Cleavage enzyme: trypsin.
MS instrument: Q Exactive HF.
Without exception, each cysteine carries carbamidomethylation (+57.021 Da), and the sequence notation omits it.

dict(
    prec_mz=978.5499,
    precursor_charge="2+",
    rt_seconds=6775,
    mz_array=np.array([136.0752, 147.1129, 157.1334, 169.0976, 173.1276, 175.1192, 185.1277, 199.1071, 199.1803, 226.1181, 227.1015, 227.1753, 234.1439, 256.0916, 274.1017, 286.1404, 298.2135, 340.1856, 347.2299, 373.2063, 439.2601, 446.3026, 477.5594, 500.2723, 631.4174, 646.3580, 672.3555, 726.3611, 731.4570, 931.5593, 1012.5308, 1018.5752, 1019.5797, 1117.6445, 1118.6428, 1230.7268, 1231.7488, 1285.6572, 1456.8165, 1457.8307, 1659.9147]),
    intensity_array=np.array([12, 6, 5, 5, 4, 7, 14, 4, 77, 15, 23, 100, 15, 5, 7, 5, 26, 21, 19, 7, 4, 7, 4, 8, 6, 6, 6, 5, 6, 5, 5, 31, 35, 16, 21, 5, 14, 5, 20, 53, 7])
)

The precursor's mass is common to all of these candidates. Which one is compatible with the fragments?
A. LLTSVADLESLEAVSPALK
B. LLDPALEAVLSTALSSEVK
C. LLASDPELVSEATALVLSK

C fits best.

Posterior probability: 99%
Peak annotations:
147.11,y1
234.14,y2
347.23,y3
446.30,y4
731.46,y7
931.56,y9
1018.58,y10
1117.64,y11
1230.73,y12
1456.82,y14
227.18,b2
298.21,b3
500.27,b5
726.36,b7
199.18,a2
157.13,internal-LA-CO
185.13,internal-LA
199.11,internal-PE-CO
227.10,internal-PE
256.09,internal-ASD-H2O
274.10,internal-ASD
340.19,internal-PEL
1019.58,y10 isotope
1118.64,y11 isotope